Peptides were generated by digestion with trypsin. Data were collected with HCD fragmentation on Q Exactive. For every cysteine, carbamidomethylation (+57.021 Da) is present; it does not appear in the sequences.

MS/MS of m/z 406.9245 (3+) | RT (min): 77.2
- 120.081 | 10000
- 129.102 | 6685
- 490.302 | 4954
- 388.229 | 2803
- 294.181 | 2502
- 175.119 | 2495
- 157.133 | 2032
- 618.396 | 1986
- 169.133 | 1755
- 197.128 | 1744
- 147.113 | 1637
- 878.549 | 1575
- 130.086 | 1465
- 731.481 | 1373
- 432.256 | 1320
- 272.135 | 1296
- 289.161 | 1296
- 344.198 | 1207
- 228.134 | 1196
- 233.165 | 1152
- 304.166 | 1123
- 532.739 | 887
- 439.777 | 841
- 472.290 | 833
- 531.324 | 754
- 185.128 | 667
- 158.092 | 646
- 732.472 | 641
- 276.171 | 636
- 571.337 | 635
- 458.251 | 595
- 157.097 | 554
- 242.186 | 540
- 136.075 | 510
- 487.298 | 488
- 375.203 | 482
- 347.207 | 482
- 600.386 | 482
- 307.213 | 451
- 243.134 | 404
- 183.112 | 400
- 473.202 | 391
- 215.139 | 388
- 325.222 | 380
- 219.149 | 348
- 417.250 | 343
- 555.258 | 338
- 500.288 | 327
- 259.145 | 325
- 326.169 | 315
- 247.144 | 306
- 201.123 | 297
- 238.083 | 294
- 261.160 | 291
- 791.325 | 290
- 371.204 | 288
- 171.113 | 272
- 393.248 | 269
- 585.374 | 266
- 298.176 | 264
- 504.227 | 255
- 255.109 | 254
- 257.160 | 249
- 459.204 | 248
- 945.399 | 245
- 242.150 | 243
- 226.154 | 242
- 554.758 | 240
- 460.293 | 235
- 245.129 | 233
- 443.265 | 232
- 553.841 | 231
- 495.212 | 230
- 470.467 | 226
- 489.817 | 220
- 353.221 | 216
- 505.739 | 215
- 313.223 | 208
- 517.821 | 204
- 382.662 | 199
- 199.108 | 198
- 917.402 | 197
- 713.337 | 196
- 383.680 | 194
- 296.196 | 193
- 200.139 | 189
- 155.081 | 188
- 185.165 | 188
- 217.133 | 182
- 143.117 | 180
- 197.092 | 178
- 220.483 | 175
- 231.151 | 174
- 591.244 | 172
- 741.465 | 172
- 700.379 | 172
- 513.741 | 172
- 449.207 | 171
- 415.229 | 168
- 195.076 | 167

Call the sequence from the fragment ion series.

With m/z 406.9245 and charge 3+, the precursor has a neutral mass of 1217.752 Da.

y series, read from the C-terminus, starting from water plus a proton (19.018):
y1 147.113: +128.095 = K
y2 294.181: +147.068 = F
y3 393.248: +99.067 = V
y4 490.302: +97.054 = P
y5 618.396: +128.094 = K
y6 731.481: +113.085 = L/I
y7 878.549: +147.068 = F
From the final y ion to the full peptide (MH+): 340.21 = a stretch that the mass alone does not identify

b series, reading in from the N-terminus, initial value a proton (1.007):
b2 185.128: +184.121 = perhaps A + L/I (order unknown)
b3 242.150: +57.022 = G

Given the precursor mass, the b ion at 242.150 and the y ion at 878.549 break bonds that are 99.07 apart: V

From these steps alone: [184.121]GVFLKPVFK. Read L as L or I.

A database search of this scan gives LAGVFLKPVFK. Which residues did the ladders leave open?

LA weighs 184.121, for the gap of 184.121.
Total: 1217.754 Da calculated, 1217.752 Da from the precursor.

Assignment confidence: high
Fragment ions:
  120.081 immonium F
  129.102 y1-H2O
  130.086 y1-NH3
  147.113 y1
  157.097 int(GV)
  157.133 a2
  185.128 b2
  197.128 y3++
  219.149 int(VF-CO)
  226.154 int(KP)
  228.134 int(AGV)
  233.165 int(FL-CO)
  242.150 b3
  242.186 int(LK)
  247.144 int(VF)
  261.160 int(FL)
  276.171 y2-H2O
  294.181 y2
  304.166 int(GVF)
  325.222 int(KPV)
  344.198 int(PVF)
  375.203 int(AGVF)
  393.248 y3
  417.250 int(GVFL)
  439.777 y7++
  472.290 y4-H2O
  490.302 y4
  517.821 y9++
  618.396 y5
  731.481 y6
  878.549 y7